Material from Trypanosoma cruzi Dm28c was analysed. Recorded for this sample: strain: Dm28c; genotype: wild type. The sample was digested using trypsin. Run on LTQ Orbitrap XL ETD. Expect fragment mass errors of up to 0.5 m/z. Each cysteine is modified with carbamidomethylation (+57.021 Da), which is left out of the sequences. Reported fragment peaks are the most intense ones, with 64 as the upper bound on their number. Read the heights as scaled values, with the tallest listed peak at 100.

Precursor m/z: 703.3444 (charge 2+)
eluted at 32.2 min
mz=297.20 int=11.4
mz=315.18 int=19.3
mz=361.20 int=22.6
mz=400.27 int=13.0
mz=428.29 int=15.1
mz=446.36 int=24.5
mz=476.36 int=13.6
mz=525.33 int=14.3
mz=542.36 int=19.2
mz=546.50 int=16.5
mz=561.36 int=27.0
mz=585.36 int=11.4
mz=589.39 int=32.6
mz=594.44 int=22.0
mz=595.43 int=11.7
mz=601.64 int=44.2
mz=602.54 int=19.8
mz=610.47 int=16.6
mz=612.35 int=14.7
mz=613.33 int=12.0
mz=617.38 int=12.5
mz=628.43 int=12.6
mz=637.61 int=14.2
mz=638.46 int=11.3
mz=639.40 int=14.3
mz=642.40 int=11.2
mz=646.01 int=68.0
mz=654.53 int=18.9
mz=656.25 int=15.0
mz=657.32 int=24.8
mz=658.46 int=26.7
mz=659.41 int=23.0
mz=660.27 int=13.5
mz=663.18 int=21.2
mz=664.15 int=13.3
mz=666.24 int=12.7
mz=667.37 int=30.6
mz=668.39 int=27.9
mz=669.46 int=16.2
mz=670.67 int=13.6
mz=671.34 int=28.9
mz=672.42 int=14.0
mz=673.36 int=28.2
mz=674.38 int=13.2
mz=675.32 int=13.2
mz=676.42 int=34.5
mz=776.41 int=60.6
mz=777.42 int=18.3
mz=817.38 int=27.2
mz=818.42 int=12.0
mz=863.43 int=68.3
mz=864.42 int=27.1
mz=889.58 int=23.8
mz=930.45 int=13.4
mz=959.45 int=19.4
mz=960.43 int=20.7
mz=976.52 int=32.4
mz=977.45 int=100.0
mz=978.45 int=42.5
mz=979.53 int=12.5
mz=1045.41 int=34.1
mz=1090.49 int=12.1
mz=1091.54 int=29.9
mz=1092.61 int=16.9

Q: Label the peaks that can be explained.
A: 646.01 [y12++], 1045.41 [b10+], 589.39 [y5+], 976.52 [y9+], 1091.54 [y10+], 817.38 [b8+], 889.58 [y8+], 361.20 [y3+], 959.45 [y9-NH3+], 315.18 [b3+], 1092.61 [y10+ isotope], 610.47 [y11++], 546.50 [y10++], 476.36 [y4+], 930.45 [b9+], 818.42 [b8+ isotope], 297.20 [b3-H2O+]

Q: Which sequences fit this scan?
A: DAQDSGKDIDLTK
Probability correct: 0.99
Alternatives: none

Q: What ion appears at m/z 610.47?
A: The peak at m/z 610.47 belongs to y11++, i.e. the last 11 residues (QDSGKDIDLTK), charge 2+.

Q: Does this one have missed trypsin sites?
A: Missed after K7; count 1.

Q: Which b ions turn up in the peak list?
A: b3, b8, b9 and b10.

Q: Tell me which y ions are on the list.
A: y3, y4, y5, y8, y9, y10, y11 and y12.